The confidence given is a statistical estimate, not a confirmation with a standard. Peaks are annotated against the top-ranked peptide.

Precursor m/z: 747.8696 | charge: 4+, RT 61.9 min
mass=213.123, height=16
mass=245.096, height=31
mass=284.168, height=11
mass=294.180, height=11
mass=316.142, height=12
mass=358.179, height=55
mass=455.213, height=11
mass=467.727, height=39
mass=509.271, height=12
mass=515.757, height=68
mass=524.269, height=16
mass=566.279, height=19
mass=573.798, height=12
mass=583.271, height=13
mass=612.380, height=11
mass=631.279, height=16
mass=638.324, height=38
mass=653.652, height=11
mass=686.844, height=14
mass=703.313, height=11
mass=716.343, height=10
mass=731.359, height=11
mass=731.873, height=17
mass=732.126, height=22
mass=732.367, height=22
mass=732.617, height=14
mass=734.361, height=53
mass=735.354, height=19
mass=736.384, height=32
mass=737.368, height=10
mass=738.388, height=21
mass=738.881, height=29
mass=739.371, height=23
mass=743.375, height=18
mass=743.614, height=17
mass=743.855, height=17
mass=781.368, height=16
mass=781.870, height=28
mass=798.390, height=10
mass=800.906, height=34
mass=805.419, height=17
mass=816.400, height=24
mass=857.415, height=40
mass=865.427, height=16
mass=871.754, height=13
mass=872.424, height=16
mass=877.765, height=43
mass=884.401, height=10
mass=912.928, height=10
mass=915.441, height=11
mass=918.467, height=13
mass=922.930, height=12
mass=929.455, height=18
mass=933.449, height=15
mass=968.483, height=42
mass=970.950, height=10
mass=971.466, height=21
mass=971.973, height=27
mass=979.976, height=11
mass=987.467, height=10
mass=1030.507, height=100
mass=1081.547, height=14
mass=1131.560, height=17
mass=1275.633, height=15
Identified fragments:
284.168	y2 +HK
734.361	y6
933.449	y8 +AQ
1030.507	y9 +P
515.757	y9++
1131.560	y10 +T
566.279	y10++
857.415	y15++
971.466	y17++ +VE
731.359	y19+++ +HI
877.765	y23+++
245.096	b2 +M[Oxidation]P
358.179	b3 +L
467.727	b8++
524.269	b9++ +I
573.798	b10++ +V
1275.633	b11 +E
638.324	b11++
686.844	b12++ +P
736.384	b13++ +V
800.906	b14++ +E
865.427	b15++ +E
929.455	b16++ +Q
979.976	b17++ +T
716.343	y6-H2O
912.928	y16-H2O++
294.180	b3-CH4SO
731.873	precursor-CH4SO++++
743.375	precursor-H2O++++
743.614	precursor-NH3++++
455.213	internal EPVE
583.271	internal PVEEQ
732.126	precursor-CH4SO++++ iso1
971.973	y17++ iso1
Match: M[Oxidation]PLPDQVHIVEPVEEQTPAQPHSEHK, 98%
Molecular formula: C130H202N36O43S; Monoisotopic mass: 2987.4447 Da; Precursor mass error: +1.5 ppm; Matched intensity: 64%; Species: Pristionchus pacificus; Residues the ladder does not order: M1-P2, P4-V7, A19-Q20, P21-E24, H25-K26

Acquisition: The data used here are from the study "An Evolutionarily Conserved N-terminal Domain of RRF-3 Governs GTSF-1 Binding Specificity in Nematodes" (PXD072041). The study covers Caenorhabditis briggsae and Pristionchus pacificus. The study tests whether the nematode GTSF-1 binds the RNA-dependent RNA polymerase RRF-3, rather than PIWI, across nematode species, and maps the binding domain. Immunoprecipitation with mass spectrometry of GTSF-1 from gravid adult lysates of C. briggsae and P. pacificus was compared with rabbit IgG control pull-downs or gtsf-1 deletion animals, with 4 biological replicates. enzyme=trypsin. Mass spectrometer Q Exactive Plus, fragmentation HCD.